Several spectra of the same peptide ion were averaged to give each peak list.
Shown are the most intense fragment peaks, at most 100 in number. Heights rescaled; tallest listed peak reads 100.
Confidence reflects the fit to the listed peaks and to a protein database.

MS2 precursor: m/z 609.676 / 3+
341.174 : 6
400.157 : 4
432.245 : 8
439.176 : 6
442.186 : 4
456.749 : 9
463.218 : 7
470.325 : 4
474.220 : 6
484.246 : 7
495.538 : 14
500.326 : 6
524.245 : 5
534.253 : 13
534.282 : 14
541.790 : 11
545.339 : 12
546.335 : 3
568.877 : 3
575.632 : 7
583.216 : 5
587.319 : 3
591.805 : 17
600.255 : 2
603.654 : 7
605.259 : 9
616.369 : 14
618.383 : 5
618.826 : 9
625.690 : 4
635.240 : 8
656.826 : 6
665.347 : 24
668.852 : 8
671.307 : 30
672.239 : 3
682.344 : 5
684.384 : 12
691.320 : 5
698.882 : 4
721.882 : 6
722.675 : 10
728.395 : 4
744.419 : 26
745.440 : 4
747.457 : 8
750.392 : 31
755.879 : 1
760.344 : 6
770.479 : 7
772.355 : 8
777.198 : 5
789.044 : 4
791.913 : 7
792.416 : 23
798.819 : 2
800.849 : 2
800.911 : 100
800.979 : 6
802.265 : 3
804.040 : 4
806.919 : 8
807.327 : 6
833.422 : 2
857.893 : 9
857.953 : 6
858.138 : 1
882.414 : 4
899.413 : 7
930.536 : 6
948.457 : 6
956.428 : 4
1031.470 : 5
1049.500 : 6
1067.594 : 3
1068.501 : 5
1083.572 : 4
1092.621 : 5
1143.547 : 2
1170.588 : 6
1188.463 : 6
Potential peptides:
1. LLTGLFN[Deamidated]HSVQAIISGR	near certain
Molecular formula: C82H135N23O24
Stretches of unproven order: S9-V10, I14-R17
Annotation:
ion	m/z
int(FN[Deamidated]H)	400.16
y4	432.25
y9-H2O++	456.75
b9-NH3++	484.25
y10++	534.28
y5	545.34
y5 isotope	546.34
y11++	591.81
parent-H2O+++	603.65
y6	616.37
y12-NH3++	656.83
y12++	665.35
y13++	721.88
y7	744.42
y14++	750.39
y15-H2O++	791.91
y15-NH3++	792.42
y15++	800.91
y9	930.54
y10	1067.59
b10	1083.57

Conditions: The sample was sourced from Zea mays. Ion dissociation was performed by CID.